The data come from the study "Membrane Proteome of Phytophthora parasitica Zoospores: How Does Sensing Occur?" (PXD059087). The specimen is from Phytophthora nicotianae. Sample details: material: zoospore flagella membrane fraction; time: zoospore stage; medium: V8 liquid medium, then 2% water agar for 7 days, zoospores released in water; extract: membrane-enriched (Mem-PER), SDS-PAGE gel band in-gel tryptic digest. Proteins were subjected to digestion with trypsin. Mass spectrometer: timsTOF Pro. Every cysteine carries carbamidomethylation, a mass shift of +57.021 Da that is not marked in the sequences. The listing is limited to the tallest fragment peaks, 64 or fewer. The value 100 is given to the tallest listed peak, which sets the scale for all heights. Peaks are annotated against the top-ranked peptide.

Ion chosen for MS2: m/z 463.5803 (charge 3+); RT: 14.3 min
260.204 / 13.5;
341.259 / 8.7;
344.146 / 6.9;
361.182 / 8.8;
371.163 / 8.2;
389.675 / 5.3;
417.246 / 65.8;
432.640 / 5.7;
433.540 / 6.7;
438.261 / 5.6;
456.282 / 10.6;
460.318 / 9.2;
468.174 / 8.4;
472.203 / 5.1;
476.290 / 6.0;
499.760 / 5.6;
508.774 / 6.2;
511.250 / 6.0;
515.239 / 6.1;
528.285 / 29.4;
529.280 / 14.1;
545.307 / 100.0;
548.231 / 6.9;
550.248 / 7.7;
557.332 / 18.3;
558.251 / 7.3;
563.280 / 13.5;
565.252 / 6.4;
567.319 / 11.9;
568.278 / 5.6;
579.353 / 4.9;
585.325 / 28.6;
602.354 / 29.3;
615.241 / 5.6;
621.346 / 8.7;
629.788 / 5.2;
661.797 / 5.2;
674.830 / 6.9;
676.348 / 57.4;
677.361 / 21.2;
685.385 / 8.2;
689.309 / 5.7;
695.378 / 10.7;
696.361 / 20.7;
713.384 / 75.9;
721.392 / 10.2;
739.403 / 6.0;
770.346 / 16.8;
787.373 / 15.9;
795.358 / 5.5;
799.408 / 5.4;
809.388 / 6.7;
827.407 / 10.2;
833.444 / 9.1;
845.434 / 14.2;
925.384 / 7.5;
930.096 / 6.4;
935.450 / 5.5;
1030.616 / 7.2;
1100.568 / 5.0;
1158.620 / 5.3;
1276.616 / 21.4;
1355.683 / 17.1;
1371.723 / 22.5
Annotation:
341.259	b3
344.146	int VDE
417.246	y3
456.282	b4
472.203	int VDEQ
545.307	y4
557.332	a5
567.319	b5-H2O
585.325	b5
676.348	y5
685.385	a6
695.378	b6-H2O
696.361	b6-NH3
713.384	b6
787.373	y6-NH3
Possible peptides:
#1 KIVDEQMQLER [0.99]
PTMs: none; Precursor mass error: +4.4 ppm; Backbone bonds with an ion: 6 of 10; Precursor neutral mass: 1387.719 Da; Order taken from the database: K1-V3, L9-R11